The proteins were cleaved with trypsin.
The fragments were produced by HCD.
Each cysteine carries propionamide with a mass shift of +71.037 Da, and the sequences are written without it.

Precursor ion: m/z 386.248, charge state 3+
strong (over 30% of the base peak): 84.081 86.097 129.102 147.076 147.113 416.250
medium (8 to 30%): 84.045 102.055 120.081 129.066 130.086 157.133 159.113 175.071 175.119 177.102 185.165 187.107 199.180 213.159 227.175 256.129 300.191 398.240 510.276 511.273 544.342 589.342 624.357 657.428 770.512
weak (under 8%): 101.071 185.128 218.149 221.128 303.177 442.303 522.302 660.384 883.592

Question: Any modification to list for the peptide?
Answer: No modification to report.

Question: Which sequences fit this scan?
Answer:
1) SSVLLLKPTAK	0.99

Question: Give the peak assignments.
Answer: 84.081 -> imm(K-NH3), 86.097 -> imm(L/I), 129.102 -> y1-H2O, 130.086 -> y1-NH3, 147.076 -> a2, 147.113 -> y1, 159.113 -> int SV-CO, 175.071 -> b2, 185.165 -> int VL-CO, 187.107 -> int SV, 199.180 -> int LL-CO, 213.159 -> int VL, 218.149 -> y2, 227.175 -> int LL, 256.129 -> b3-H2O, 300.191 -> int SVL, 398.240 -> y4-H2O, 416.250 -> y4, 442.303 -> y8²⁺, 544.342 -> y5, 657.428 -> y6, 770.512 -> y7, 883.592 -> y8

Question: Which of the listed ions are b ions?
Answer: b2.